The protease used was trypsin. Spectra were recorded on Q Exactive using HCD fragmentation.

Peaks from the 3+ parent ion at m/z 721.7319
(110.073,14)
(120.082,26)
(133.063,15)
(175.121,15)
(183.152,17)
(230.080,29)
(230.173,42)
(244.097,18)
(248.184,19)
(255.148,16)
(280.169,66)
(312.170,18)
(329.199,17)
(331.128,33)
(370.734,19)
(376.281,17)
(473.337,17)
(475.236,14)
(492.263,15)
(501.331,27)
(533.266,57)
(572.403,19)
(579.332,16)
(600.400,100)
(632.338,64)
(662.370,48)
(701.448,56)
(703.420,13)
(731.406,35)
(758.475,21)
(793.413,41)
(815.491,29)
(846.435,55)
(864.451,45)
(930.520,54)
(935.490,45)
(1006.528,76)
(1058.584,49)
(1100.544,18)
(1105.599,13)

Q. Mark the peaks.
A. 175.121 = y1 +R, 329.199 = y3 +GP, 492.263 = y4 +Y, 662.370 = y6 +GI, 793.413 = y7 +M, 864.451 = y8 +A, 935.490 = y9 +A, 1006.528 = y10 +A, 1105.599 = y11 +V, 501.331 = b3 +(tmt)-LTG, 600.400 = b4 +V, 701.448 = b5 +T, 758.475 = b6 +G, 815.491 = b7 +G, 930.520 = b8 +D, 1058.584 = b9 +Q, 255.148 = y2-NH3, 312.170 = y3-NH3, 475.236 = y4-NH3, 473.337 = a3, 572.403 = a4, 230.080 = GGD internal, 244.097 = DQ internal, 331.128 = TGGD internal, 230.173 = tag ion

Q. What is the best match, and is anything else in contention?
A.
1. (tmt)-LTGVTGGDQVAAAMGIYGPR - very high, 99%

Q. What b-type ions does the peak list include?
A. b3, b4, b5, b6, b7, b8 and b9.